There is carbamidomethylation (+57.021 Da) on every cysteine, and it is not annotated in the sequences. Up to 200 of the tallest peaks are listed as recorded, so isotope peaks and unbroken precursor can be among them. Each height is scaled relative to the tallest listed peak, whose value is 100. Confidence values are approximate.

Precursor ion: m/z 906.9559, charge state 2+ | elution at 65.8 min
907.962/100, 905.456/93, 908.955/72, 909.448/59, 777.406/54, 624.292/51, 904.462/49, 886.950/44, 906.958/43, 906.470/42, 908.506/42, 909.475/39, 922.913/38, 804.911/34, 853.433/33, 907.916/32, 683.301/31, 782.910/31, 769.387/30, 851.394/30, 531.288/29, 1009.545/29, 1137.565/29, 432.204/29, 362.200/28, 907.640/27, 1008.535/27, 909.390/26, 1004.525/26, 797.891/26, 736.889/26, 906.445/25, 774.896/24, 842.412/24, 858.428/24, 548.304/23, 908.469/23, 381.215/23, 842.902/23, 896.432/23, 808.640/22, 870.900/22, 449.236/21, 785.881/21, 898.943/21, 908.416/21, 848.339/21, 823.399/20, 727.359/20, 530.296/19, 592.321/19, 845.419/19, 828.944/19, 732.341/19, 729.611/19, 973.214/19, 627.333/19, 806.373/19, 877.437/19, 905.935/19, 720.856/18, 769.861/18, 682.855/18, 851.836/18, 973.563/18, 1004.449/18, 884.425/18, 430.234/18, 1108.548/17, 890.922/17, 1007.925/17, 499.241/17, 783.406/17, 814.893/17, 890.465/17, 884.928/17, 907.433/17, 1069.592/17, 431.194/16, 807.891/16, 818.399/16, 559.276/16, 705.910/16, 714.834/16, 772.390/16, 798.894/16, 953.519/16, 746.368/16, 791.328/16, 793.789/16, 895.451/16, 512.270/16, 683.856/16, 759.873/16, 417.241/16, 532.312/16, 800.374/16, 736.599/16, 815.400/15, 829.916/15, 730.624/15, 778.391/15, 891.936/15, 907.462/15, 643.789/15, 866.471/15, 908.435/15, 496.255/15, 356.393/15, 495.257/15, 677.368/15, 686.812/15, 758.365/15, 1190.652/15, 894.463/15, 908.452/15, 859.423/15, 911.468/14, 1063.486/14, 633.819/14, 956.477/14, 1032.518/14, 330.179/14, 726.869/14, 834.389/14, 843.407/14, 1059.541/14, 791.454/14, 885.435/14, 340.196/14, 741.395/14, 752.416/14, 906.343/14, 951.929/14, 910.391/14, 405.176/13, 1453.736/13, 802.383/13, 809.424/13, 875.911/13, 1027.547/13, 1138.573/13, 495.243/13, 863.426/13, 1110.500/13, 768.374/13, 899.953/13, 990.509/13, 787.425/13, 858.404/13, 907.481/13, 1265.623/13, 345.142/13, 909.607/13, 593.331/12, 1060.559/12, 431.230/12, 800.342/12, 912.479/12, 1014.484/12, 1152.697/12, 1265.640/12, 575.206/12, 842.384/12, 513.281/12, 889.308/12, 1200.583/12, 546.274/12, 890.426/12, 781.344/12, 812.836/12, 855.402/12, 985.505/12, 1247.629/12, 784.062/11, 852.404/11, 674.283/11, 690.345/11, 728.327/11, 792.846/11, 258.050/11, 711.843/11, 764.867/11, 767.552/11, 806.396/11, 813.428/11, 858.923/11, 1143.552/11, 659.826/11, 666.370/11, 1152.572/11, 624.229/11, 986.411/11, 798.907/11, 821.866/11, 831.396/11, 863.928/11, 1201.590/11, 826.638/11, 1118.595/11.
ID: TFLSVQEVTAIENYAK [90%]
Chemical formula: C82H129N19O27 | Calculated mass: 1811.9305 Da | Mass error: -18.3 ppm | Intensity explained: 13% | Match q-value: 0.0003 | Order taken from the database: T1-F2, T9-I11, Y14-K16
Fragment matches: y5 624.292, b8 904.462, y8 909.475, y14++ 782.910, y9 iso1 1009.545, y10 1137.565, b3 362.200, y9 1008.535, b5 548.304, y3 381.215, b4 449.236, b5-H2O 530.296, y12++ 682.855, y14++ iso1 783.406, y9-NH3++ 496.255, y4 495.257, b10-NH3 1059.541, y10 iso1 1138.573, y9-H2O 990.509, y11 1265.623, b4-H2O 431.230, y11-H2O 1247.629

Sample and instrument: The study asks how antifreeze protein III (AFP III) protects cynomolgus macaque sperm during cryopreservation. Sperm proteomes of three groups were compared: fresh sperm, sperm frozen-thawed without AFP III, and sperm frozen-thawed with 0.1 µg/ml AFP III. Digestion protease: trypsin. Instrument = timsTOF Pro.